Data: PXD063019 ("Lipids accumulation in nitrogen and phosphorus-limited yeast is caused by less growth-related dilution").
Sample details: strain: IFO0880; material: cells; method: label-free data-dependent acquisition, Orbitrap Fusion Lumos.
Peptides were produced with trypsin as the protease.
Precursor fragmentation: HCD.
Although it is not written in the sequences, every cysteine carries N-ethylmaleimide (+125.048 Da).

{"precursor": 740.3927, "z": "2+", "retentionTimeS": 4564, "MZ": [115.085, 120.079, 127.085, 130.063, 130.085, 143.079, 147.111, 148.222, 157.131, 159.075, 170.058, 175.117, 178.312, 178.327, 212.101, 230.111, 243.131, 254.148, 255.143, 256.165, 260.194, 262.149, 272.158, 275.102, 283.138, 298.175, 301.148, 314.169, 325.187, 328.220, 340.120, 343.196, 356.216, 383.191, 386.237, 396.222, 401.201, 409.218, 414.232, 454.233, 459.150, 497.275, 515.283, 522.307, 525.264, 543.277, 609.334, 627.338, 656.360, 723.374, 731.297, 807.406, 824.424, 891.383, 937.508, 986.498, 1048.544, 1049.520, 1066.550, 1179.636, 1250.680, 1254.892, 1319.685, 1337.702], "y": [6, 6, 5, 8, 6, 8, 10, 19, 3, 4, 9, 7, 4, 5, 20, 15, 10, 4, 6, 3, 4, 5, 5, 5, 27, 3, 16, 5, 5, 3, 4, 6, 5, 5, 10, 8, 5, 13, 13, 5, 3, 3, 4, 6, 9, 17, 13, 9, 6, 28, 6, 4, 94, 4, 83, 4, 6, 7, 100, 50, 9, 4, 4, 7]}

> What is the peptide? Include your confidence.
AASALEITNSIFSR (confidence 99%)

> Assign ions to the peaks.
175.117 y1; 262.149 y2; 409.218 y3; 522.307 y4; 609.334 y5; 723.374 y6; 824.424 y7; 937.508 y8; 1066.550 y9; 1179.636 y10; 1250.680 y11; 1337.702 y12; 143.079 b2; 230.111 b3; 301.148 b4; 414.232 b5; 543.277 b6; 656.360 b7; 807.406 y7-NH3; 1048.544 y9-H2O; 1049.520 y9-NH3; 1319.685 y12-H2O; 212.101 b3-H2O; 283.138 b4-H2O; 396.222 b5-H2O; 525.264 b6-H2O; 115.085 a2; 386.237 a5; 515.283 a6; 159.075 internal-AS; 243.131 internal-LE; 254.148 internal-SAL-H2O; 272.158 internal-SAL; 314.169 internal-ALE; 343.196 internal-ASAL; 356.216 internal-LEI; 401.201 internal-SALE; 120.079 imm. F